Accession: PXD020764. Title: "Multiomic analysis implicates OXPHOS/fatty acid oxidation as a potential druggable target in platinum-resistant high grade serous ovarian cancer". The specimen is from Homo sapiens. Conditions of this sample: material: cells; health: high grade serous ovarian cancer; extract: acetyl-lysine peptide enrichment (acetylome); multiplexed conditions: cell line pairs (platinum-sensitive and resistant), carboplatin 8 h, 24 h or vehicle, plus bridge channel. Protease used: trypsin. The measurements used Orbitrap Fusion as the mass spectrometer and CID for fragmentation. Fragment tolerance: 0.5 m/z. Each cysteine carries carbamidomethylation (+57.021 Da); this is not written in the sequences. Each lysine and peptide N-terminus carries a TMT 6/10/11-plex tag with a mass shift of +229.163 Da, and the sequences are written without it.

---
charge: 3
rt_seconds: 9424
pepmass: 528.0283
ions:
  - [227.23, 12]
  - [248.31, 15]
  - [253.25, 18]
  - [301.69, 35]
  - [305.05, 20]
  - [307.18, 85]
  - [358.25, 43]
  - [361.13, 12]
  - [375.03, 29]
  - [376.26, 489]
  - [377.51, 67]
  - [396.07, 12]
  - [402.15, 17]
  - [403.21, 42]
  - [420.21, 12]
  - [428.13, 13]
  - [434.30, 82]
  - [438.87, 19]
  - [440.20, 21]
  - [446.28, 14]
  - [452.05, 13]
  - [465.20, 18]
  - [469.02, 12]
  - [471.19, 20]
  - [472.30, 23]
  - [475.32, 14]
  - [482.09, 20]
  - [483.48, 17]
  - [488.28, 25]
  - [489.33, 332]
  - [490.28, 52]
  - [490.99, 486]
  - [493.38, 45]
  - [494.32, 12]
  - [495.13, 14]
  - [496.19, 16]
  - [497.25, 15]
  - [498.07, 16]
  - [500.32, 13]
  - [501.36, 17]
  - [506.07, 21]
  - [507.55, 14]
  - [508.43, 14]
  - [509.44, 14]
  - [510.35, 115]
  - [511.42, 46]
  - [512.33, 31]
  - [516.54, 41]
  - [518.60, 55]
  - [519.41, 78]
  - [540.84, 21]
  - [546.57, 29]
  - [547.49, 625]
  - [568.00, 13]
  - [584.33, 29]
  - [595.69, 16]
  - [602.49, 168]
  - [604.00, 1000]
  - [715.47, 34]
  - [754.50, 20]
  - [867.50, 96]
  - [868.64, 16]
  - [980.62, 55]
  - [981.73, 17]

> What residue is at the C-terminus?
It is lysine (K).

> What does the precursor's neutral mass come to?
1581.063 Da, obtained as 3 × (m/z − 1.00728).

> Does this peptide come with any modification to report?
No, nothing to report.

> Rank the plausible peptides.
#1 PLSIGGIIILK, 99%

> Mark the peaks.
b10^2 (604.00); b9^2 (547.49); y1 (376.26); b8^2 (490.99); y2 (489.33); y3 (602.49); b3-NH3 (510.35); b7 (867.50); b7^2 (434.30); b8 (980.62); y2 13C (490.28); b3-NH3 13C (511.42); y3^2 (301.69); y4 (715.47); y3-H2O (584.33); b2 (440.20); b8 13C (981.73); b7 13C (868.64)

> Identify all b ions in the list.
b2, b7, b8, b9 and b10.

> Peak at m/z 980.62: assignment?
mz=980.62; ion=b8; description=the first 8 residues (PLSIGGII), charge 1+